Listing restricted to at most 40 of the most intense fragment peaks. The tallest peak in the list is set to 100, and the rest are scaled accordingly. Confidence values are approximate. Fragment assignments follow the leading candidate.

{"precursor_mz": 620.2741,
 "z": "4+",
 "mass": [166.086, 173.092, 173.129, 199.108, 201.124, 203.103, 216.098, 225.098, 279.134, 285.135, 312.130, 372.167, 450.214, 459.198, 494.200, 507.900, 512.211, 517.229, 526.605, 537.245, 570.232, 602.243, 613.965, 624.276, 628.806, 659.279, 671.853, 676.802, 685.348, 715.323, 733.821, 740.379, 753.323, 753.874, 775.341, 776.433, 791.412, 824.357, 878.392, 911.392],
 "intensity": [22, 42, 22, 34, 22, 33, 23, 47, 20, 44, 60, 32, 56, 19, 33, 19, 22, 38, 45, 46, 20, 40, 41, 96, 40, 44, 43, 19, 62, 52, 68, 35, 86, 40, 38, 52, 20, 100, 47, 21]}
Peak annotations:
166.086 → y1+ +F
450.214 → y3+ +HF
537.245 → y4+ +S
624.276 → y5+ +S
753.323 → y6+ +E
824.357 → y7+ +A
911.392 → y8+ +S
602.243 → b5+
715.323 → b6+ +L
878.392 → b7+ +Y
676.802 → b12++
733.821 → b13++ +N
775.341 → b14-H2O++
216.098 → a2+
225.098 → int(SH)
285.135 → int(HF)
312.130 → int(SSH)
372.167 → int(SHF)
459.198 → int(SSHF)
Rank 1: NEKDDLYKDSSGNTSAESSHFF (confidence 0.99)
Precursor error: +2.2 ppm; Share of listed intensity explained: 56%; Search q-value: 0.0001; Order taken from the database: N1-D5, K8-G12, H20-F21

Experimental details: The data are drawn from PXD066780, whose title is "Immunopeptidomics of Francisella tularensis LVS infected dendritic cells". The study identifies MHC class II peptides from Francisella tularensis presented by mouse bone marrow-derived dendritic cells infected with the LVS strain or its dsbA deletion mutant, with lipopolysaccharide-stimulated uninfected cells as controls. It also compares the proteomes of in vitro cultured LVS and LVS dsbA mutant bacteria by label-free quantitation. Data were acquired on peptides that had not been treated with a protease. The mass spectrometer was Q Exactive.